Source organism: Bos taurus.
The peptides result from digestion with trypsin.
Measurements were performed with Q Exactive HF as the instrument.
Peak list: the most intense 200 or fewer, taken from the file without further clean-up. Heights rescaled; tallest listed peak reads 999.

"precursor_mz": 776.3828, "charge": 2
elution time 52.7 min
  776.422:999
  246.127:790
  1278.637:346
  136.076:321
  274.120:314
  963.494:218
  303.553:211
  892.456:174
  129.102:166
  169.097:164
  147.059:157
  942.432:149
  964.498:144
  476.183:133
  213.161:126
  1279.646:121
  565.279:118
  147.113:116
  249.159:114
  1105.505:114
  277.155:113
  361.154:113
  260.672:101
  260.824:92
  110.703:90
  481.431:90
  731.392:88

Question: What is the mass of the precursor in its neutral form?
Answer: 1550.751 Da, from (m/z − 1.00728) × 2.

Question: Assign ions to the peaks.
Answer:
m/z 147.113: y1
m/z 565.279: y5
m/z 892.456: y8
m/z 963.494: y9
m/z 1278.637: y12
m/z 274.120: b2
m/z 361.154: b3
m/z 476.183: b4
m/z 129.102: y1-H2O
m/z 147.059: a1
m/z 246.127: a2
m/z 964.498: y9 M+1
m/z 1279.646: y12 M+1

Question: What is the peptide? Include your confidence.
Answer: C[Propionamide]VSDLALDVSTTEK
Match confidence: 0.99
Other candidates: -

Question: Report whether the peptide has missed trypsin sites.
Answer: No site was missed.

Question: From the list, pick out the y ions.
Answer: y1, y5, y8, y9 and y12.

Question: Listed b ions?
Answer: b2, b3 and b4.

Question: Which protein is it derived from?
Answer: Integrin alpha-1 (ITGA1, F1MMN6), residues 813 to 826.